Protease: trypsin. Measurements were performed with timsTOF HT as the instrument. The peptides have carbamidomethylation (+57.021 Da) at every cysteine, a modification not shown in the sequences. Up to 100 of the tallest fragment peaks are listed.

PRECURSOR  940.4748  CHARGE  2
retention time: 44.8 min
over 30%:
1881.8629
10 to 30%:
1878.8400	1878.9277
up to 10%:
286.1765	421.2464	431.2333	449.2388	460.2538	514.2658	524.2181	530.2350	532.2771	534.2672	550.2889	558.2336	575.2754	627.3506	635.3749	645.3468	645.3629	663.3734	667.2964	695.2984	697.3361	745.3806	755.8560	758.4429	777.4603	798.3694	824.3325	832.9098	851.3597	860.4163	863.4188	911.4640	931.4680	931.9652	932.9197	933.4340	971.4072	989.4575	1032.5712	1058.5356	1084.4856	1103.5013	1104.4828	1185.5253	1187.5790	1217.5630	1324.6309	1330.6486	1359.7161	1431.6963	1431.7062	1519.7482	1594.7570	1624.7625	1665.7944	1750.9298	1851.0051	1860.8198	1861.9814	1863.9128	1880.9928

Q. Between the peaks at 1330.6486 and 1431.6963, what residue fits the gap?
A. Spacing 101.0477 -> threonine (T), residue mass 101.0477.

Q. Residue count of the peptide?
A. Peptide length = 19 residues.

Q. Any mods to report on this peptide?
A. Modified: yes (deamidation on N13).

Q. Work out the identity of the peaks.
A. 460.2538 = y6, 575.2754 = y7, 745.3806 = y9, 860.4163 = y10, 989.4575 = y11, 1104.4828 = y12, 1217.5630 = y13, 1330.6486 = y14, 1431.6963 = y15, 1594.7570 = y16, 1665.7944 = y17, 286.1765 = b3, 449.2388 = b4, 550.2889 = b5, 663.3734 = b6, 431.2333 = b4-H2O, 532.2771 = b5-H2O, 645.3629 = b6-H2O, 758.4429 = b7-H2O, 421.2464 = a4, 635.3749 = a6, 931.4680 = prec-H2O++, 931.9652 = prec-NH3++

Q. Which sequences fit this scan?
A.
- TLAYTIIDEDGIN[+0.9840]GGGAAK, confident, 98%

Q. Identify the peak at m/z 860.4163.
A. The ion y10 gives the peak at m/z 860.4163; it corresponds to the last 10 residues (DGINGGGAAK), charge 1+.

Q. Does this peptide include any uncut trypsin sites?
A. No missed sites.